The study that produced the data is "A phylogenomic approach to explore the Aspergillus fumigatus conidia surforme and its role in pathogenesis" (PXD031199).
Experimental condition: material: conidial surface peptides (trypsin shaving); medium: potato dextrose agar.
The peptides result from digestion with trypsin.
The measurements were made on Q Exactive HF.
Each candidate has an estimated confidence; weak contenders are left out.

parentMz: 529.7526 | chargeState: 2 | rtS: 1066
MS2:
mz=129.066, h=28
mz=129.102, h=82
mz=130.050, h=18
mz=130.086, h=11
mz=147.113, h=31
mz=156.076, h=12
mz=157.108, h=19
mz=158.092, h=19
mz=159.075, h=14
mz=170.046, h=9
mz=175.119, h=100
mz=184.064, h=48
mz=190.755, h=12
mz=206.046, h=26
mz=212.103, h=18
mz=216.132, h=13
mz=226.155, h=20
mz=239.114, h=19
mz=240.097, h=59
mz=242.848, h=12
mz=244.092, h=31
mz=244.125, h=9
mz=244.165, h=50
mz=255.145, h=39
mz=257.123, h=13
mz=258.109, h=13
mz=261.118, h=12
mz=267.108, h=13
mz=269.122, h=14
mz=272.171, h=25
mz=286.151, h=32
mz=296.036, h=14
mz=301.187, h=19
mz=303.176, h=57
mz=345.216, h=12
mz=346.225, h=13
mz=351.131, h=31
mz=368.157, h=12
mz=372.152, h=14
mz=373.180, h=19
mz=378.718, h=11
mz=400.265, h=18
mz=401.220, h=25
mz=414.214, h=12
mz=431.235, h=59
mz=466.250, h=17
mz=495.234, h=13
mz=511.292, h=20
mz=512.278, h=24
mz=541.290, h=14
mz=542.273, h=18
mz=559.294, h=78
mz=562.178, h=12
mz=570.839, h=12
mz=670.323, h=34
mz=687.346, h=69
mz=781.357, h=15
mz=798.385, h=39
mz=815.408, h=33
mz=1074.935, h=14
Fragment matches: y1 (175.119), y2 (303.176), y3 (431.235), y4 (559.294), y5 (687.346), y6 (815.408), b3 (244.092), b4 (372.152), y1-H2O (157.108), y1-NH3 (158.092), y2-NH3 (286.151), y3-NH3 (414.214), y4-NH3 (542.273), y5-NH3 (670.323), y6-NH3 (798.385)
Sequence: GGEQQQQQR (confident, 99%)
Chemical formula: C40H67N17O17
Precursor mass error: +0.5 ppm
Explained intensity: 40%
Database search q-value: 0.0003
Protein match: Uncharacterized protein C16A3.08c (ALT_1696, A0AAN4PGT7)
Location: 281-289
Measured neutral mass: 1057.491 Da
Residues whose order the peaks leave open: G1-E3